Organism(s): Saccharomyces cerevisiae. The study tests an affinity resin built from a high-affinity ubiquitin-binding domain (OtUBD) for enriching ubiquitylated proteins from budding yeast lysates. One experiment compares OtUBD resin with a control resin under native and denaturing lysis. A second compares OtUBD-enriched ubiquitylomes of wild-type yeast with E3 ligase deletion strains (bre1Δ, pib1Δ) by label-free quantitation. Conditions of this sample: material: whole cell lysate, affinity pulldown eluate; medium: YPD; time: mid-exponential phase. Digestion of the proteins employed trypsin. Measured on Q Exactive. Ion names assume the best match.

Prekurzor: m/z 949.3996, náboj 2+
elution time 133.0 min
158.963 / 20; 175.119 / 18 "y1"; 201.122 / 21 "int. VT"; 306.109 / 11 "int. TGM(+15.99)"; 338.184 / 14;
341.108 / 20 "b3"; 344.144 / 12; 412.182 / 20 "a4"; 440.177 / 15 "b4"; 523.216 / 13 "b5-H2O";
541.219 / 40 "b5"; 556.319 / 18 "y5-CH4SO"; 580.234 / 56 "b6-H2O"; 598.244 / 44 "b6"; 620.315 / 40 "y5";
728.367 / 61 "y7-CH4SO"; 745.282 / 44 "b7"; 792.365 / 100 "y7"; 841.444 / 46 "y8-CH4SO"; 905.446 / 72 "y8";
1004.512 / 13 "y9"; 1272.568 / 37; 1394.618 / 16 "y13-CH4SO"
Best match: (-17.03)-QNDVTGM(+15.99)C(+45.99)VIGDALNM(+15.99)R [0.99]
PTMs: cyclisation to pyroglutamate on the N-terminus, oxidation on M7, methylthio (MMTS) blocking on C8 and oxidation on M16; Calculated mass: 1896.7838 Da; Error: +0.4 ppm; Explained intensity: 89%; Bonds covered: 10 of 16; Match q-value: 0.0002; Protein match: Squalene epoxidase ERG1 (ERG1, P32476); Measured neutral mass: 1896.785 Da; Residues whose order the peaks leave open: Q1-D3, G11-D12, A13-M16